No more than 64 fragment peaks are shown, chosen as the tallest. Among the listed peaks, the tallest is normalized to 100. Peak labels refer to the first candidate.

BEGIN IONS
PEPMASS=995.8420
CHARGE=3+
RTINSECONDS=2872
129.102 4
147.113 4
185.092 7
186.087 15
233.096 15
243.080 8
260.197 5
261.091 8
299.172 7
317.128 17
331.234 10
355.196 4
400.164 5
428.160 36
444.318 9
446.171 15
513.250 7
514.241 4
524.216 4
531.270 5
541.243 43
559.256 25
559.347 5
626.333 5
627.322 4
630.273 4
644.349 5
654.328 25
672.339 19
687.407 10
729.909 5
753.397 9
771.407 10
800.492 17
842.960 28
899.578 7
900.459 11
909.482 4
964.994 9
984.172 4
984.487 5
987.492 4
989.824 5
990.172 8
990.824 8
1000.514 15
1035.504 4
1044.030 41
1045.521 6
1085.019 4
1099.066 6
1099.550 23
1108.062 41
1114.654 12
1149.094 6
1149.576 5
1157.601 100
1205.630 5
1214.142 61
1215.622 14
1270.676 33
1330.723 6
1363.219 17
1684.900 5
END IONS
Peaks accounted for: {"y1-H2O": 129.102, "y1": 147.113, "int. GQ": 186.087, "a2": 233.096, "b2-H2O": 243.080, "y2": 260.197, "b2": 261.091, "int. GQL": 299.172, "int. MGQ": 317.128, "y3": 331.234, "int. PEK": 355.196, "b4-H2O": 428.160, "y4": 444.318, "b4": 446.171, "b5-H2O": 541.243, "b5": 559.256, "y5": 559.347, "b6-H2O": 654.328, "b6": 672.339, "y6": 687.407, "y13 2+": 729.909, "b7-H2O": 753.397, "b7": 771.407, "y7": 800.492, "y15 2+": 842.960, "y17 2+": 964.994, "parent-NH3 3+": 990.172, "y18 2+": 1000.514, "y19 2+": 1044.030, "y20-NH3 2+": 1099.550, "y20 2+": 1108.062, "y10": 1114.654, "y21 2+": 1157.601, "y22-NH3 2+": 1205.630, "y22 2+": 1214.142, "y23 2+": 1270.676, "y12": 1330.723, "y25 2+": 1363.219, "y15": 1684.900}
Sequence: EMGQLIVQSAEDPEKSESQVIQDIALK
ID confidence: 0.99
Elemental formula: C127H213N33O47S | Mass error: +1.0 ppm | Explained intensity: 84% | Backbone bonds with an ion: 19 of 26 | Stretches of unproven order: E1-M2, G3-Q4, E11-D12, P13-E14, S16-E17, S18-V20

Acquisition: Fragmentation technique: HCD. Material: synthetic peptides.